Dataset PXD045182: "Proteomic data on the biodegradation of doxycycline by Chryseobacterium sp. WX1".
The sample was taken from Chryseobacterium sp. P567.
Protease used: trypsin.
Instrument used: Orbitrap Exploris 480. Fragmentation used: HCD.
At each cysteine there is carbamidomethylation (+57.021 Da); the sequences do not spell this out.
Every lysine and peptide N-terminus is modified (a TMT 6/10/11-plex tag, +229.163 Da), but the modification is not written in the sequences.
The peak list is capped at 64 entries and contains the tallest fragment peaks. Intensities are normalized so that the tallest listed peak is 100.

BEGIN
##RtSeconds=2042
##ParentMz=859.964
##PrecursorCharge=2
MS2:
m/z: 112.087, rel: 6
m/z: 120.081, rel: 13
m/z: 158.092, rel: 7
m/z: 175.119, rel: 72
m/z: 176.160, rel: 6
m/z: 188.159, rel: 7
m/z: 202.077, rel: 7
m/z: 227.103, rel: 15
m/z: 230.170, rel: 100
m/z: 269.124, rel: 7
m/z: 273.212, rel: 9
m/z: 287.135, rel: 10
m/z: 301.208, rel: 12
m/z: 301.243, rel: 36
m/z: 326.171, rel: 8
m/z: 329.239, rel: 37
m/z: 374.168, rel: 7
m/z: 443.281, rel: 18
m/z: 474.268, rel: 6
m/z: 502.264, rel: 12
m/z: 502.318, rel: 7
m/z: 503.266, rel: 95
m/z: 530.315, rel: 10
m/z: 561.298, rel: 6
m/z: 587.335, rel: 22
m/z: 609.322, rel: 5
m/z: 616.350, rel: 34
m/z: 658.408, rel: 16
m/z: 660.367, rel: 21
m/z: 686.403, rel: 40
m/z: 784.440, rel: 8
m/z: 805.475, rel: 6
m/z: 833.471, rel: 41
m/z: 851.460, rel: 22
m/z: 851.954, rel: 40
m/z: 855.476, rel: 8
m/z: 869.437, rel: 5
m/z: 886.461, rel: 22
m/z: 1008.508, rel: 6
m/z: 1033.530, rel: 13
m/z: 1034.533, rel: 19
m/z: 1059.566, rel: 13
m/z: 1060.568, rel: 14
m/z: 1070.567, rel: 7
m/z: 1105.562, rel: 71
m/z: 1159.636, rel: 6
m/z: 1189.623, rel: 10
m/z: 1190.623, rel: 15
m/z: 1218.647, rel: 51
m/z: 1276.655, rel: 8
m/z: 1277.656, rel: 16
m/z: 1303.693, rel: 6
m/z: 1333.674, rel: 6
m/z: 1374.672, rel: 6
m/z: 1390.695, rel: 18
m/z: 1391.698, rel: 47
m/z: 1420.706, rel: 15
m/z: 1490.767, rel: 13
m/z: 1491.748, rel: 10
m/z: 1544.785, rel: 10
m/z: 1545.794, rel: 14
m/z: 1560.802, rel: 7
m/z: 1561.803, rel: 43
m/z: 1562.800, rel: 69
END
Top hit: VNSGVFPEVSGLER
ID confidence: firm, 99%
Modified residues: only the fixed ones | Monoisotopic mass: 1717.9202 Da | Matched intensity: 47% | Cleavages seen: 10 of 13 | Precursor neutral mass: 1717.913 Da | Residues the ladder does not order: P7-E8, G11-E13
Ions assigned:
112.087,immonium R-17
120.081,immonium F
158.092,y1-17
175.119,y1
230.170,cleaved tag
287.135,y2-17
301.243,a1
326.171,internal PEV
329.239,b1
374.168,internal FPE
443.281,b2
474.268,y4
502.318,a3
530.315,b3
561.298,y5
587.335,b4
658.408,a5
660.367,y6
686.403,b5
805.475,a6
833.471,b6
851.460,precursor-17^2
869.437,y8-17
886.461,y8
1033.530,y9
1059.566,b8
1060.568,b8 13C
1189.623,y11
1276.655,y12
1390.695,y13